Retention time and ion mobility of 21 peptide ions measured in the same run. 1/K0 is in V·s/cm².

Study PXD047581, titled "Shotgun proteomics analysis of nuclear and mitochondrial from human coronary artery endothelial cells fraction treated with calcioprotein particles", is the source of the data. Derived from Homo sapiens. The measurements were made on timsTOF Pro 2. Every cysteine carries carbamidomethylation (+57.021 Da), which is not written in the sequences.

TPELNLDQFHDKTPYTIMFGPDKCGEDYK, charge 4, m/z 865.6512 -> 1/K0 1.060, RT 39.8 min
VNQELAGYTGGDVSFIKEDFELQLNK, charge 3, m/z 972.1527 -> 1/K0 1.053, RT 44.4 min
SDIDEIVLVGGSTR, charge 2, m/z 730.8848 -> 1/K0 0.966, RT 34.4 min
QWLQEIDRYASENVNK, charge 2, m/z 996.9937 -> 1/K0 1.147, RT 32.7 min
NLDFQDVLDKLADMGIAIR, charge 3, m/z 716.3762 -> 1/K0 0.875, RT 53.2 min
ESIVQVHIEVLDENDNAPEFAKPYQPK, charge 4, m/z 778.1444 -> 1/K0 0.985, RT 39.0 min
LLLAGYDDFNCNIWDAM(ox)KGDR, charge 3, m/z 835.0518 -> 1/K0 0.961, RT 42.6 min
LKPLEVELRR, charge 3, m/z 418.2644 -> 1/K0 0.748, RT 16.6 min
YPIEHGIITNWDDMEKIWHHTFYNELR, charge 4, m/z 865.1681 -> 1/K0 1.016, RT 45.7 min
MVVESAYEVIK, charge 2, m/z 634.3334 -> 1/K0 0.943, RT 28.9 min
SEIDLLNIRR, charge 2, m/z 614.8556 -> 1/K0 0.931, RT 27.1 min
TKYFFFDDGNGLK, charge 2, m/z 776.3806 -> 1/K0 1.030, RT 33.5 min
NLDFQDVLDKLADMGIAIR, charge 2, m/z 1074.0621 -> 1/K0 1.232, RT 53.2 min
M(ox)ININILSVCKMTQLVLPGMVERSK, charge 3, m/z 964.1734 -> 1/K0 1.114, RT 50.3 min
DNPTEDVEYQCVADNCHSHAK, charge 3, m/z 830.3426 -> 1/K0 0.932, RT 13.7 min
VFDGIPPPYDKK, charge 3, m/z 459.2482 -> 1/K0 0.766, RT 20.7 min
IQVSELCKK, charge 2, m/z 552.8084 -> 1/K0 0.884, RT 10.6 min
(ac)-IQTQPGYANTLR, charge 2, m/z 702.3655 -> 1/K0 1.012, RT 26.2 min
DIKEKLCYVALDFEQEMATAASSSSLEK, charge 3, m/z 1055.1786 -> 1/K0 1.089, RT 50.4 min
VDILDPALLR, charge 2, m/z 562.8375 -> 1/K0 0.877, RT 41.8 min
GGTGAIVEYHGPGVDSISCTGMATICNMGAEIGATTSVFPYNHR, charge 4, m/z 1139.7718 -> 1/K0 1.172, RT 48.3 min